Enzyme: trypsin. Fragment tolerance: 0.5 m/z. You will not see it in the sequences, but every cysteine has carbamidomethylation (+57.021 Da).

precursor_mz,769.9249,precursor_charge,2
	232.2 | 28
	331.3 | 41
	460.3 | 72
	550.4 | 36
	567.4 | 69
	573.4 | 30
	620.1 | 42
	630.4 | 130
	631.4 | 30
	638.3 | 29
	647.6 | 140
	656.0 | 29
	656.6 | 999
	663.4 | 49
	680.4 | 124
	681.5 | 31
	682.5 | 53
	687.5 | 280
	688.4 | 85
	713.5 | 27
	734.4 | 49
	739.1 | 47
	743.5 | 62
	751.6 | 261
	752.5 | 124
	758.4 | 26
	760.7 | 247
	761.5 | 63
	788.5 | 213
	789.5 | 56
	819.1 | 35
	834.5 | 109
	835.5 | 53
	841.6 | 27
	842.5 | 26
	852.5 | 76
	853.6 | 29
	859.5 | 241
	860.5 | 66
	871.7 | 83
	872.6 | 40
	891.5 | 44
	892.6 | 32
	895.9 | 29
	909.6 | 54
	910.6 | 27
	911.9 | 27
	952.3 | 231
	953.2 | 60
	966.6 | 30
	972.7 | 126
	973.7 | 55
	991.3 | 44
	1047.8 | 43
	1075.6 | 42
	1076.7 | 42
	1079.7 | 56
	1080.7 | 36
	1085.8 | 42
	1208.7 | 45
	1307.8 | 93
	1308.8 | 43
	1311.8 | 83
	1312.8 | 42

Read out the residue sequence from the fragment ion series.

For the precursor at m/z 769.9249 in charge state 2+, the neutral mass is 1537.835 Da.

Starting from water plus a proton (19.018), the y series reads from the C-terminus:
y2 232.2: +213.2 = perhaps G + R, or N + V (order unknown)
y3 331.3: +99.1 = V
y4 460.3: +129.0 = E
y5 573.4: +113.1 = L/I
y6 630.4: +57.0 = G
y7 687.5: +57.1 = G
y8 788.5: +101.0 = T
y9 859.5: +71.0 = A
y10 972.7: +113.2 = L/I
y11 1085.8: +113.1 = L/I
y13 1311.8: +226.0 = perhaps E + P, or L/I + L/I (order unknown)
Remaining mass between the last y ion and MH+: 227.0 = perhaps A + R, or K/Q + V, or L/I + N (order unknown)

Beginning at a proton (1.007), read the b ions from the N-terminus:
b ion 567.4: +566.4 = residues not identified by this step
b ion 680.4: +113.0 = L/I
b ion 751.6: +71.2 = A
b ion 852.5: +100.9 = T
b ion 909.6: +57.1 = G
b ion 966.6: +57.0 = G
b ion 1079.7: +113.1 = L/I
b ion 1208.7: +129.0 = E
b ion 1307.8: +99.1 = V
Last b -> MH+ - H2O (whole peptide): 213.0 = perhaps G + R, or N + V (order unknown)

Combined: [227.0][226.0]LLATGGLEV[213.2]. These steps give only the mass of each gap. Mass does not tell L from I, so L stands for either.

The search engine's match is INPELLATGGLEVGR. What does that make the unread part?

227.0 Da is IN, whose residues add up to 227.127.
226.0 Da is PE, whose residues add up to 226.095.
213.2 Da is GR, whose residues add up to 213.123.
Total: 1537.846 Da calculated, 1537.835 Da from the precursor.

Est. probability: 0.99
Labelled peaks: 232.2: y2, 331.3: y3, 460.3: y4, 550.4: b5-NH3, 567.4: b5, 573.4: y5, 630.4: y6, 631.4: y6 isotope, 647.6: y13-H2O^2, 656.6: y13^2, 663.4: b6-NH3, 680.4: b6, 681.5: b6 isotope, 687.5: y7, 688.4: y7 isotope, 713.5: y14^2, 734.4: b7-NH3, 751.6: b7, 752.5: b7 isotope, 760.7: precursor-H2O^2, 788.5: y8, 789.5: y8 isotope, 834.5: b8-H2O, 841.6: y9-H2O, 852.5: b8, 853.6: b8 isotope, 859.5: y9, 860.5: y9 isotope, 891.5: b9-H2O, 909.6: b9, 910.6: b9 isotope, 966.6: b10, 972.7: y10, 973.7: y10 isotope, 1079.7: b11, 1080.7: b11 isotope, 1085.8: y11, 1208.7: b12, 1307.8: b13, 1308.8: b13 isotope, 1311.8: y13, 1312.8: y13 isotope